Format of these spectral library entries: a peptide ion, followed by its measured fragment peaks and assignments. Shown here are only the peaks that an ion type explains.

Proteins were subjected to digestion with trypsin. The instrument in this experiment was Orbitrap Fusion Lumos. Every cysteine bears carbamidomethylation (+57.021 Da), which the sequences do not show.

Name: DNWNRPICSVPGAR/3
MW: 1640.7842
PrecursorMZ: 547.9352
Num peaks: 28
133.043 5 immonium C(cam)
159.091 18 immonium W
175.119 8 y1
200.618 12 y4^2
202.082 4 a2
213.050 5 b2-17
230.078 11 b2
303.177 7 y3
383.204 13 y4-17
400.230 86 y4
499.298 6 y5
586.330 19 y6
669.272 7 b5-17
686.299 6 b5
746.361 17 y7
868.442 6 a7
879.409 6 b7-17
896.431 8 b7
956.497 15 y9
1094.590 4 y10-18
1112.600 14 y10
1125.495 4 b9-18
1126.475 10 b9-17
1143.494 5 b9
1209.619 6 y11-17
1226.640 70 y11
1395.691 6 y12-17
1412.719 100 y12
Match probability: 99%